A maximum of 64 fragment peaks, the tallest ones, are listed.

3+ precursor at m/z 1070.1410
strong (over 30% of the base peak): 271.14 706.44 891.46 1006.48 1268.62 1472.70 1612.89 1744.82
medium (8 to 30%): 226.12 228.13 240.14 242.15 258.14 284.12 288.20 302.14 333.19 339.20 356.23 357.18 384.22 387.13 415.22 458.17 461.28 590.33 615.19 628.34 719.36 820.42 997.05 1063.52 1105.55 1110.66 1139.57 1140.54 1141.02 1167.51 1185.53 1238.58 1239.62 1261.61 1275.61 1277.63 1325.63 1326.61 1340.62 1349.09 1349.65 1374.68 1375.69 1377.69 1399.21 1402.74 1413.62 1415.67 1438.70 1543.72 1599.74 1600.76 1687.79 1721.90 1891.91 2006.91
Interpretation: GVNIEGEDDSWDFGSGAGFYVDATEEKWK (99%)
Formula: C143H198N34O51
Precursor mass error: +2.1 ppm
Matched intensity: 47%
Backbone bonds with an ion: 19 of 28
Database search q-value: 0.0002
Order taken from the database: G1-N3, E5-W11, W28-K29
Explained peaks: internal-NI 228.13 | internal-EK-H2O 240.14 | internal-EK 258.14 | b3 271.14 | y2 333.19 | internal-NIE 357.18 | b4 384.22 | y3 461.28 | y4 590.33 | y5 719.36 | y6 820.42 | y7 891.46 | y8 1006.48 | y9 1105.55 | y10 1268.62 | y11 1415.67 | y12 1472.70 | y13 1543.72 | y14 1600.76 | y15 1687.79 | y16 1744.82 | y17 1891.91 | y18 2006.91

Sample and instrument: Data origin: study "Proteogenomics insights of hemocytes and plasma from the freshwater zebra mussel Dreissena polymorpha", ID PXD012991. The sample comes from Dreissena polymorpha. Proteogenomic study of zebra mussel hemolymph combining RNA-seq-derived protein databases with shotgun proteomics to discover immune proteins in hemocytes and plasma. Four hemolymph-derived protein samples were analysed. The proteins were cleaved with trypsin. MS/MS acquired on Q Exactive.